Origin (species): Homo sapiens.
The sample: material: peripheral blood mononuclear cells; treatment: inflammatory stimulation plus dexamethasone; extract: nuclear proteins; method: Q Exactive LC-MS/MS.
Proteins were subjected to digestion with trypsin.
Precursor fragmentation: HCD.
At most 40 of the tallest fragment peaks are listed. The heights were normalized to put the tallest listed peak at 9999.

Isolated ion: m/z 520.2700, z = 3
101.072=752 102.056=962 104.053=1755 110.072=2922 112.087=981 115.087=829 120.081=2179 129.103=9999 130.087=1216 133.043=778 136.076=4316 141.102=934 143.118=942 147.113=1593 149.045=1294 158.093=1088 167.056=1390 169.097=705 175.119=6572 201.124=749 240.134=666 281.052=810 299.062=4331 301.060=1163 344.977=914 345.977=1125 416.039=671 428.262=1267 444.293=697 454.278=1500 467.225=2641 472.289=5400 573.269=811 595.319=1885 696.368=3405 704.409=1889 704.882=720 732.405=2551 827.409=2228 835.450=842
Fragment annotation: 175.12 y(1) | 467.23 y(3) | 595.32 y(4) | 696.37 y(5) | 827.41 y(6) | 472.29 b(4) | 732.41 b(6) | 158.09 y(1)-NH3 | 454.28 b(4)-H2O | 444.29 a(4) | 704.41 a(6) | 102.06 imm(E) | 104.05 imm(M) | 112.09 imm(R-NH3) | 136.08 imm(Y)
Candidates, best first: {"RITTPYMTKYER": "90%"}
Precursor error: -5.9 ppm
Matched intensity: 49%
Backbone bonds with an ion: 6 of 11
Species: Homo sapiens
Precursor neutral mass: 1557.788 Da
Stretches of unproven order: R1-T4, P5-Y6, Y10-E11